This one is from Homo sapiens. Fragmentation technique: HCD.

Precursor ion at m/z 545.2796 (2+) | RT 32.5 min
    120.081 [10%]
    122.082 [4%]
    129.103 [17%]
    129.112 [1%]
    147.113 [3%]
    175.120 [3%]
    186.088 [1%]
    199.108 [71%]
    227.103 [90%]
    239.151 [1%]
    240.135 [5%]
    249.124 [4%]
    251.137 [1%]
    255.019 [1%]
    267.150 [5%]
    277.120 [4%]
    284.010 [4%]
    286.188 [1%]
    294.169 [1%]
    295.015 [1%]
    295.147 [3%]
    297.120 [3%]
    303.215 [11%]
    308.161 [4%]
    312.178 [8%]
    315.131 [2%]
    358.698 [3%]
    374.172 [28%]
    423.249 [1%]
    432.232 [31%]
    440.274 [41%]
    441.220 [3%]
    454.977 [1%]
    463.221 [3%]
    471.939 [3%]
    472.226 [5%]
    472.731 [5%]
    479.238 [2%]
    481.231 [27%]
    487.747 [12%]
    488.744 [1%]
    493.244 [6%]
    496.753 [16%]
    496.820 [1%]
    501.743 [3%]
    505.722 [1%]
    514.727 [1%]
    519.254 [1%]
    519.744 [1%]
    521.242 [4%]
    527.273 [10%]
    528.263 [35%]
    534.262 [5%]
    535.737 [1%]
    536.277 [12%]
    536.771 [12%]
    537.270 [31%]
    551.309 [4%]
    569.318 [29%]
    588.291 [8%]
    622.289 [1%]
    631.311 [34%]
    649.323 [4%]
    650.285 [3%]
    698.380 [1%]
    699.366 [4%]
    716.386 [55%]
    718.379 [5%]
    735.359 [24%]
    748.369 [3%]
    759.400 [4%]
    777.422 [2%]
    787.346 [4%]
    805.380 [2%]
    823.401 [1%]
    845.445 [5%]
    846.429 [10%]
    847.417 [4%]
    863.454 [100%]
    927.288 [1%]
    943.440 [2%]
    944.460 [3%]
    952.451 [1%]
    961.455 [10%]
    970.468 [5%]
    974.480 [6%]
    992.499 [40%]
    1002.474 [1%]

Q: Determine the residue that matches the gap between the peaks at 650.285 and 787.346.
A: A gap of 137.061 fits histidine (H), residue mass 137.059.

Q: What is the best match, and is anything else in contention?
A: PEFFEHRK
Reliability: 0.99

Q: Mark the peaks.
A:
120.081  imm. F
129.103  y1-H2O
147.113  y1
199.108  a2
227.103  b2
249.124  EF-CO internal
267.150  FF-CO internal
277.120  EF internal
286.188  y2-NH3
294.169  HR internal
295.147  FF internal
303.215  y2
358.698  y5++
374.172  b3
423.249  y3-NH3
432.232  y6++
440.274  y3
463.221  b7-H2O++
472.226  b7++
472.731  b7++ iso1
487.747  y7-H2O++
493.244  a4
496.753  y7++
521.242  b4
536.277  precursor-H2O++
536.771  precursor-NH3++
551.309  y4-H2O
569.318  y4
622.289  a5
650.285  b5
698.380  y5-H2O
699.366  y5-NH3
716.386  y5
787.346  b6
845.445  y6-H2O
846.429  y6-NH3
863.454  y6
943.440  b7
974.480  y7-H2O
992.499  y7

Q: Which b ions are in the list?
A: b2, b3, b4, b5, b6 and b7.

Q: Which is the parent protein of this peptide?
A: Bifunctional 3'-phosphoadenosine 5'-phosphosulfate synthase 1 (PAPSS1, O43252), residues 341 to 348.